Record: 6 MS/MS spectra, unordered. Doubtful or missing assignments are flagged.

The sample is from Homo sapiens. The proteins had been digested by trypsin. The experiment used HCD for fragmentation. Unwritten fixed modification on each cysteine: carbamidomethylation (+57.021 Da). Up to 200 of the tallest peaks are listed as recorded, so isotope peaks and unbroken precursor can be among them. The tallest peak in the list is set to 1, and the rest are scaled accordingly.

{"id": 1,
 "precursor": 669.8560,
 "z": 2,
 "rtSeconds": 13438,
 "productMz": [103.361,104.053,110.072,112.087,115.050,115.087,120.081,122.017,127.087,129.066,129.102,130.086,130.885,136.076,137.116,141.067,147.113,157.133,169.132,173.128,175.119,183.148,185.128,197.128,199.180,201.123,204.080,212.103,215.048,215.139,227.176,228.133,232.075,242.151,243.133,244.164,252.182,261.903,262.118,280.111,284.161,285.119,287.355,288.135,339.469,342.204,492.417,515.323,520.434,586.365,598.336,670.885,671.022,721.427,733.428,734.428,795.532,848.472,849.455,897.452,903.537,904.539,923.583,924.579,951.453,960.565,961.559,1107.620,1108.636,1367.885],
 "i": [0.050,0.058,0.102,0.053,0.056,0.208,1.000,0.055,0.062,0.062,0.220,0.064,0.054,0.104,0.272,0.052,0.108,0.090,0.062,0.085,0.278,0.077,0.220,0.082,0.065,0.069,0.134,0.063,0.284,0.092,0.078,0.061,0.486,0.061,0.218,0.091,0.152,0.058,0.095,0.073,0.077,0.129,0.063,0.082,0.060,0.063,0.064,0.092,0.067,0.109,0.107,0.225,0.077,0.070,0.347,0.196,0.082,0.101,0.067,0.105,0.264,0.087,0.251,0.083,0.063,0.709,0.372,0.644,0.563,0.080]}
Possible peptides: {"ACFGGLFANLIR": 0.99}
Elemental formula: C61H95N17O15S
Calculated mass: 1337.6914 Da
Bonds covered: 7 of 11
Observed mass: 1337.697 Da
Order taken from the database: A1-C2, G5-L6, N9-I11
Peaks accounted for:
ion	m/z
imm. F	120.081
y9	960.565
y10	1107.620
b2	232.075
y6	733.428
y1	175.119
y8	903.537
y6 iso1	734.428
a2	204.080
y5	586.365
internal-FGG	262.118
y4	515.323
y8 iso1	904.539
internal-LI	227.176
internal-LI-CO	199.180
internal-NL	228.133
internal-GG	115.050
imm. R-NH3	112.087

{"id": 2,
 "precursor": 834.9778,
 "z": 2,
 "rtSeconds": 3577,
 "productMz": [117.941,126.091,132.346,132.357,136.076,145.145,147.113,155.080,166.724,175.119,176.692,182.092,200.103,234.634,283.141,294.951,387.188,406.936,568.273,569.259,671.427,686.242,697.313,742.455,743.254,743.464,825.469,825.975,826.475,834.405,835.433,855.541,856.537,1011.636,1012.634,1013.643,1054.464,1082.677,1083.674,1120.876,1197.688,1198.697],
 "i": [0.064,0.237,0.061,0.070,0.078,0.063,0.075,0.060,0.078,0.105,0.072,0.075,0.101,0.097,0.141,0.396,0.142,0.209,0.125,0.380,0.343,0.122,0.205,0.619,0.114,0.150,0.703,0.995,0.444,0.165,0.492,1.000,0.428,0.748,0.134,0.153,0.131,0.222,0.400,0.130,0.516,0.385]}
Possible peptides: {"[+43.0058]-QATKDAGVIAGLNVLR": 0.80, "QATK[+43.0058]DAGVIAGLNVLR": 0.10}
These differ only in where the modification sits.
Observed mass: 1667.941 Da
Peaks accounted for, assuming the first:
ion	m/z
y8	855.541
p-H2O^2	825.975
y10	1011.636
y7	742.455
y12	1197.688
p-H2O^2 iso1	826.475
y12 iso1	1198.697
b5-H2O	569.259
y6	671.427
y11	1082.677
b7-H2O	697.313
y10 iso2	1013.643
y7 iso1	743.464
y10 iso1	1012.634
y1	175.119

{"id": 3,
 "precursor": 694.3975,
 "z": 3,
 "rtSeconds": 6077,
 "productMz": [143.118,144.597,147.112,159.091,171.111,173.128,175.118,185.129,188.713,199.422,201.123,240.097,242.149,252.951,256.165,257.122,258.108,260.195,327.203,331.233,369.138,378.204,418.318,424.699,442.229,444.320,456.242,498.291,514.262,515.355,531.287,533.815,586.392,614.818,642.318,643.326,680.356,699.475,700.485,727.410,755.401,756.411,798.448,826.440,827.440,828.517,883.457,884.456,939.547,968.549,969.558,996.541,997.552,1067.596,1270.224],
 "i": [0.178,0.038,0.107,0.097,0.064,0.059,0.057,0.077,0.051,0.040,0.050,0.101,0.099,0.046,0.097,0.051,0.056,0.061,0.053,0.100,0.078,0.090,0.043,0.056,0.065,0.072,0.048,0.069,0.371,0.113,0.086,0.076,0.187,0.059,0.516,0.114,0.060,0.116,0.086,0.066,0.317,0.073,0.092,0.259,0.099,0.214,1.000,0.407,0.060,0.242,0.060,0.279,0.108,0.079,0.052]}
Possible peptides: {"RLEDQLAGLQQELAALALK as its M+1 isotope": 0.90}
Elemental formula: C91H158N26O29
Calculated mass: 2079.1688 Da
Bonds covered: 14 of 18
Observed mass: 2080.171 Da (M+1 peak)
Order taken from the database: R1-D4
Peaks accounted for:
ion	m/z
b8	883.457
b5	642.318
b8 iso1	884.456
b4	514.262
b6	755.401
b9	996.541
b7	826.440
a9	968.549
y8	828.517
y6	586.392
internal-GL-CO	143.118
y7	699.475
b5 iso1	643.326
y5	515.355
b9 iso1	997.552
y1	147.112
internal-QE-H2O	240.097
y3	331.233
b7 iso1	827.440
internal-QL	242.149
internal-LAA	256.165
a7	798.448
b6^2	378.204
y10-NH3	1067.596
internal-LA	185.129
y10-H2O^2	533.815
b6 iso1	756.411
y4	444.320
a6	727.410
b8^2	442.229
internal-GL	171.111
y2	260.195
a9 iso1	969.558
y9-NH3	939.547
internal-QE	258.108
internal-AALA	327.203
internal-QQ	257.122

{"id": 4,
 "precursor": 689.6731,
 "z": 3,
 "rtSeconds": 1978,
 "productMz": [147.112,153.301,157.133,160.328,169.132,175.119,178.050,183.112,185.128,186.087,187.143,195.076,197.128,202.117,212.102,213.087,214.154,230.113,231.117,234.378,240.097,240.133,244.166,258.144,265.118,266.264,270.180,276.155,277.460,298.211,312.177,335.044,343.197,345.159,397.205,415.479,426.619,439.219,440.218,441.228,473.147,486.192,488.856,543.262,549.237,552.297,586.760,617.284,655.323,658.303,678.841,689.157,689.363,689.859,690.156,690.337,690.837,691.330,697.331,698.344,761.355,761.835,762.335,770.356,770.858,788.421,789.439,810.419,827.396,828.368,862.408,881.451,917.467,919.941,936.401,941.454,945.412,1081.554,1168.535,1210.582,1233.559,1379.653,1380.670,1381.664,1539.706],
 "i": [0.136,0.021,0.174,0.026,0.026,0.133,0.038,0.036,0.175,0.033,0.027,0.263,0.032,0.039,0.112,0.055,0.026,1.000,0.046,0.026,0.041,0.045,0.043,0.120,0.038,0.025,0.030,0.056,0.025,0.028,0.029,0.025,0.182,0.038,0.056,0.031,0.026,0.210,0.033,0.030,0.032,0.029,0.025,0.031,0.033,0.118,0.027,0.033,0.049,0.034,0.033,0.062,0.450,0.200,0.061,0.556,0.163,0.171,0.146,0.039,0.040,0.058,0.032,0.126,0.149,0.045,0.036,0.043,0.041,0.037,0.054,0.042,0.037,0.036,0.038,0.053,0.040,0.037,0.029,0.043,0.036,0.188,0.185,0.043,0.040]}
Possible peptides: {"TQIAICPNNHEVHIYEK as its M+1 isotope": 0.90}
Elemental formula: C90H140N26O28S
Calculated mass: 2065.0051 Da
Bonds covered: 10 of 16
Observed mass: 2065.997 Da (M+1 peak)
Order taken from the database: T1-Q2, A4-I5, P7-H10, V12-H13
Peaks accounted for:
ion	m/z
b2	230.113
y3	439.219
y11	1379.653
b3	343.197
internal-IA	185.128
internal-IA-CO	157.133
y12^2 iso1	770.858
y1	147.112
y12^2	770.356
y2-H2O	258.144
y4	552.297
b2-H2O	212.102
y12-NH3^2	761.835
y2	276.155
b4-NH3	397.205
b2-NH3	213.087
y14^2	862.408
b2 iso1	231.117
y6	788.421
y12	1539.706
y12-H2O^2	761.355
a2	202.117
internal-AIC	345.159
y7	917.467
y12-NH3^2 iso1	762.335
internal-IAI	298.211

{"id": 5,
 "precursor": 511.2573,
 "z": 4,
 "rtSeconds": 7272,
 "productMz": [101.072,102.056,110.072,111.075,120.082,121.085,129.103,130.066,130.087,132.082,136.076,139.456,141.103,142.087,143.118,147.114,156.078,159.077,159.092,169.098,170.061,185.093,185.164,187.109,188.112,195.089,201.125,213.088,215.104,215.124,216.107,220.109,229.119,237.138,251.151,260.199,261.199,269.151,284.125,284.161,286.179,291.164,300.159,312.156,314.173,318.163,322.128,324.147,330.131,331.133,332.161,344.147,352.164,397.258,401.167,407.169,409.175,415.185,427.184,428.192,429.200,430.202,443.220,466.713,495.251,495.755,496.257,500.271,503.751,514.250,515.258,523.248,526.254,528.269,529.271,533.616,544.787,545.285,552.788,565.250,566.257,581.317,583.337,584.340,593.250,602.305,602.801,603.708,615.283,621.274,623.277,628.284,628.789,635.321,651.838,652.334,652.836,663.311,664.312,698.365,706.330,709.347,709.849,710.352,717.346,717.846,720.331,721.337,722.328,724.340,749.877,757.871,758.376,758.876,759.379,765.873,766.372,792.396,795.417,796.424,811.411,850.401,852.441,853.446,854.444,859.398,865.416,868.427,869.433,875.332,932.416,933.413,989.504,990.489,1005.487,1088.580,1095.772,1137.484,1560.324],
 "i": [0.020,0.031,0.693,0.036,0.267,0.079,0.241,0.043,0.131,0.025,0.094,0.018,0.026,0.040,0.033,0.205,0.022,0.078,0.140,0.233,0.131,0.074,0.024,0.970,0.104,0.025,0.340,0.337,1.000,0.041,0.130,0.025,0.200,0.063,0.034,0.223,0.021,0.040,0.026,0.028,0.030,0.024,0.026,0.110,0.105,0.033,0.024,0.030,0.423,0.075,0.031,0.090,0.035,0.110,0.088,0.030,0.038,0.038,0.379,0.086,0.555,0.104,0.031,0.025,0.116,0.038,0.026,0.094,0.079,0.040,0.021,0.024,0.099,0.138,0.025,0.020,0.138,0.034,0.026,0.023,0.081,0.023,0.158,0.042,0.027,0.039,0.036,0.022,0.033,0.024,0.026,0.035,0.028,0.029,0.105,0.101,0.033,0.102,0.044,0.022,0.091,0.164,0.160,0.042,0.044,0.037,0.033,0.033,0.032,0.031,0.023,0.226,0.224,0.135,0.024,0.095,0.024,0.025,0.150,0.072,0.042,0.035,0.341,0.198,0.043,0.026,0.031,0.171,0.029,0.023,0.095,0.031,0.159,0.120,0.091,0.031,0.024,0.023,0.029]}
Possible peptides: {"[+42.0106]-VDISAPDVDVHGPDWHLK": 0.98}
Elemental formula: C92H136N24O29
Calculated mass: 2040.9905 Da
Bonds covered: 14 of 17
Observed mass: 2041.000 Da
Order taken from the database: D2-A5
Peaks accounted for:
ion	m/z
imm. H	110.072
internal-DVDV	429.200
internal-DVD	330.131
internal-PDVD	427.184
y7	852.441
y1-H2O	129.103
y13^2	757.871
y13^2 iso1	758.376
y2	260.199
y1	147.114
a2	229.119
y7 iso1	853.446
y12^2	709.347
y12^2 iso1	709.849
y8	989.504
y4	583.337
y6	795.417
imm. W	159.092
b5	528.269
y9^2	544.787
y13^2 iso2	758.876
y1-NH3	130.087
y8^2	495.251
internal-PDV	312.156
y3	397.258
internal-VDV	314.173
y11^2	651.838
internal-DVDV iso1	430.202
internal-PDVDVH	663.311
y11^2 iso1	652.334
internal-PDVDV	526.254
a5	500.271
internal-DVD iso1	331.133
y6 iso1	796.424
internal-PDVDVH iso1	664.312
y7 iso2	854.444
y4 iso1	584.340
y12^2 iso2	710.352
b1	142.087
y10^2	602.305
y8^2 iso1	495.755
imm. H iso1	111.075
y10^2 iso1	602.801
internal-DVH	352.164
y9^2 iso1	545.285
b14-H2O^2	721.337
y11^2 iso2	652.836
b7-H2O	722.328
y9	1088.580
internal-HGPD	407.169
internal-APD	284.125
y8^2 iso2	496.257
b5 iso1	529.271
y13^2 iso3	759.379
y5	698.365
y2 iso1	261.199

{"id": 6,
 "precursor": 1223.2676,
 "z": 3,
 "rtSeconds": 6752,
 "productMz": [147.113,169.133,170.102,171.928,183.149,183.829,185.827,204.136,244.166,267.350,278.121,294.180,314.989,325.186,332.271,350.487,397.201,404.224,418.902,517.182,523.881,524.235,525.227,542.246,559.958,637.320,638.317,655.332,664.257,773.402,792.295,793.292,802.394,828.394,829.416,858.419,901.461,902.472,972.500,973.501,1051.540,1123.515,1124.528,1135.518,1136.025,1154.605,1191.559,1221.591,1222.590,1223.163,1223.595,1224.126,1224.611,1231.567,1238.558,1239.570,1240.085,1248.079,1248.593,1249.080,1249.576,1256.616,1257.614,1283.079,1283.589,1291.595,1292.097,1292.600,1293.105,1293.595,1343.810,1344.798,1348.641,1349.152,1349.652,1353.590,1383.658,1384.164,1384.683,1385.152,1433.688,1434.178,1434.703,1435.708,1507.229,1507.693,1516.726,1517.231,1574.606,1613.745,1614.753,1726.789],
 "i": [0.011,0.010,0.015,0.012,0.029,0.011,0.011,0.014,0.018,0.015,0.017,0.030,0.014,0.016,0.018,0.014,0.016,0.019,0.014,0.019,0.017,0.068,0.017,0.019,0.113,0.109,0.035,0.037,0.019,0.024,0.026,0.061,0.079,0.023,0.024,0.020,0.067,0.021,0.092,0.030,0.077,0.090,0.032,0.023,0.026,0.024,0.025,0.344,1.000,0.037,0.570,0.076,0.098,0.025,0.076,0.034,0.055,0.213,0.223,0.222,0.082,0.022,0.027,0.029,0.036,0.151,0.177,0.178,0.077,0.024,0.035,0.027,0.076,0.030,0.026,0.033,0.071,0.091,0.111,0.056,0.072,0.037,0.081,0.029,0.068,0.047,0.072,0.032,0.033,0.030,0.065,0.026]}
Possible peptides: {"DDPITLFVALSPQGTAQGELFLDDGHTFNYQTR as its M+1 isotope": 0.90}
Elemental formula: C164H244N42O54
Calculated mass: 3665.7638 Da
Bonds covered: 15 of 32
Observed mass: 3666.781 Da (M+1 peak)
Order taken from the database: D1-T5, P12-Q13, G14-E19, F21-L22, G25-T27, F28-Y30, Q31-R33
Peaks accounted for:
ion	m/z
y22^2	1248.079
y23^2 iso2	1292.600
y23^2 iso1	1292.097
y23^2	1291.595
b6-H2O	637.320
b9	972.500
y25^2 iso1	1384.164
y9	1123.515
b7	802.394
y23^2 iso3	1293.105
y10	1238.558
y25^2	1383.658
b5-H2O	524.235
b8	901.461
y13 iso1	1614.753
b6	655.332
y23-NH3^2 iso1	1283.589
y10 iso1	1239.570
y11	1353.590
y9 iso1	1124.528
y13	1613.745
b9 iso1	973.501
y23-NH3^2	1283.079
y14	1726.789
y20^2 iso1	1136.025
b11-H2O	1154.605
y20^2	1135.518
y6	828.394
b8 iso1	902.472
y3	404.224
b5	542.246